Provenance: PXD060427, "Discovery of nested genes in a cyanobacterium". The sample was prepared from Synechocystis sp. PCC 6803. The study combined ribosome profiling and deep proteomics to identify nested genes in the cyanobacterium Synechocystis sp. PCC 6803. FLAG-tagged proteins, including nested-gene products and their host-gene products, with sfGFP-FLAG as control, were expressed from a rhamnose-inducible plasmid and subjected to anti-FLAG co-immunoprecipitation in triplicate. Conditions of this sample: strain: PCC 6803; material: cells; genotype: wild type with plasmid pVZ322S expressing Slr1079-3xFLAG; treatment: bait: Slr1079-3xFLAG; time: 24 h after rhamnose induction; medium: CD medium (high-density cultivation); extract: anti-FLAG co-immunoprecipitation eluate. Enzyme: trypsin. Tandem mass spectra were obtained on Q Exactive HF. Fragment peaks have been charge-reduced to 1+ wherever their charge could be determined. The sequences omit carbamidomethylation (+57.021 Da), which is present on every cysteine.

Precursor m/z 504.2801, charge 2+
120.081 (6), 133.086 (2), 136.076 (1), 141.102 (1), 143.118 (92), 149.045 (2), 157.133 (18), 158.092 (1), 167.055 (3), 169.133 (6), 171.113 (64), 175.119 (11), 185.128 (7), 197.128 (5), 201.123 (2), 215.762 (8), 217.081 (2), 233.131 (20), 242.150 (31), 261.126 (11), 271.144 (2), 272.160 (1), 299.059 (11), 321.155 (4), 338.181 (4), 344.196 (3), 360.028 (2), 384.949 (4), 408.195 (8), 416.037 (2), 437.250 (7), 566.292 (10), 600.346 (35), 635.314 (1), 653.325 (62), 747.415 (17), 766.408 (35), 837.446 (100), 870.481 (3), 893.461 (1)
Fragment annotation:
837.446 → y7
143.118 → a2
171.113 → b2
653.325 → y5
766.408 → y6
242.150 → b3
157.133 → int. AL-CO
175.119 → y1
566.292 → y4
437.250 → y3
185.128 → int. AL
321.155 → y2-NH3
338.181 → y2
201.123 → int. LS
217.081 → int. SE
136.076 → imm(Y)
158.092 → y1-NH3
635.314 → y5-H2O
272.160 → int. ALS
Candidates, best first:
#1 AVALSEVYR (99%)
Theoretical neutral mass: 1006.5447 Da
Precursor error: +0.9 ppm
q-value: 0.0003
Protein: Phycobilisome 32.1 kDa linker polypeptide, phycocyanin-associated, rod 2 (cpcC2, P73204)
Position in protein: 75-83